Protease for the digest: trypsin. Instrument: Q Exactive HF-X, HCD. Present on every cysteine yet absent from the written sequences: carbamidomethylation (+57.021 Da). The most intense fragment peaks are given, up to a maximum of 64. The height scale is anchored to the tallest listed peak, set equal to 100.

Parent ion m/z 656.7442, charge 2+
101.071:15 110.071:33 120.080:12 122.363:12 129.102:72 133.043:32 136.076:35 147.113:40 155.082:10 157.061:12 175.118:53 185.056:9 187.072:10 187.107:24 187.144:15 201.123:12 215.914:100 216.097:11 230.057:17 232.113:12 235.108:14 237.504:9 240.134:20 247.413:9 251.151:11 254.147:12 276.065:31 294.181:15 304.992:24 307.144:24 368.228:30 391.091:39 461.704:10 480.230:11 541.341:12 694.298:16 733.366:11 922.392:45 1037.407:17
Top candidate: CDDPMQCVCK
Est. probability: 99%
PTMs: only the fixed ones
Monoisotopic mass: 1311.4716 Da
Precursor mass error: +1.7 ppm
Intensity explained: 38%
Order not fixed by the main ion series: C1-D2, P4-M5, Q6-V8
Peak annotations:
101.071 15 immonium Q
110.071 33 unknown
120.080 12 unknown
122.363 12 unknown
129.102 72 y1-H2O
133.043 32 a1
136.076 35 unknown
147.113 40 y1
155.082 10 unknown
157.061 12 unknown
175.118 53 unknown
185.056 9 unknown
187.072 10 unknown
187.107 24 unknown
187.144 15 unknown
201.123 12 unknown
215.914 100 unknown
216.097 11 unknown
230.057 17 unknown
232.113 12 unknown
235.108 14 unknown
237.504 9 unknown
240.134 20 unknown
247.413 9 unknown
251.151 11 unknown
254.147 12 unknown
276.065 31 b2
294.181 15 unknown
304.992 24 unknown
307.144 24 y2
368.228 30 unknown
391.091 39 b3
461.704 10 y7++
480.230 11 unknown
541.341 12 unknown
694.298 16 y5
733.366 11 unknown
922.392 45 y7
1037.407 17 y8